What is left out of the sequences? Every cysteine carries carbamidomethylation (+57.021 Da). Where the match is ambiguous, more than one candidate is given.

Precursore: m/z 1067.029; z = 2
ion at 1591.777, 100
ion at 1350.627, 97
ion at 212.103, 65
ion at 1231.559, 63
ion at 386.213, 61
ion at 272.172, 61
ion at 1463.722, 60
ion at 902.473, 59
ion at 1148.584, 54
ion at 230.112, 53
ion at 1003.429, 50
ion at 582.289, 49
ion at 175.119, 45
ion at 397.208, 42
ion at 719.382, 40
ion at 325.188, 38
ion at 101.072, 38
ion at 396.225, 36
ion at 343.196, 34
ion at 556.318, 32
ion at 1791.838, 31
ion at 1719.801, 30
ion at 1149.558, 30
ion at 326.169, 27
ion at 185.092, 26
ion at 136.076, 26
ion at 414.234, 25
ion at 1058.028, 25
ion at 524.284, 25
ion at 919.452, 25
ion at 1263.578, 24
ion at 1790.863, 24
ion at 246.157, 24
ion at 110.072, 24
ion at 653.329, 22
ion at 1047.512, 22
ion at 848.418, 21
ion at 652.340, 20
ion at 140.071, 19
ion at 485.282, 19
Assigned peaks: 175.119 y1, 272.172 y2, 386.213 y3, 485.282 y4, 556.318 y5, 719.382 y6, 848.418 y7, 919.452 y8, 1047.512 y9, 1148.584 y10, 1263.578 y11, 1350.627 y12, 1463.722 y13, 1591.777 y15, 1719.801 y16, 1790.863 y17, 230.112 b2, 343.196 b3, 414.234 b4, 212.103 b2-H2O, 325.188 b3-H2O, 326.169 b3-NH3, 396.225 b4-H2O, 397.208 b4-NH3, 524.284 b5-H2O, 582.289 b6-NH3, 652.340 b7-H2O, 653.329 b7-NH3, 101.072 a1, 1058.028 p-H2O^2, 136.076 imm Y
Proposed peptide: QTIAQGALSDTQAEYAVNPR
How sure: 0.99
Calculated mass: 2132.0498 Da; Bond coverage: 17 of 19; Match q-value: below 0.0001; Precursor neutral mass: 2132.043 Da; Order not fixed by the main ion series: Q1-T2, G6-A7

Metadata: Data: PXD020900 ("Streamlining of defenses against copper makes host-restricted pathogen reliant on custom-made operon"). In terms of species, the sample is from Bordetella bronchiseptica. The sample: material: cells; medium: Stainer-Scholte medium. The enzyme used for digestion was trypsin. Instrument: Q Exactive.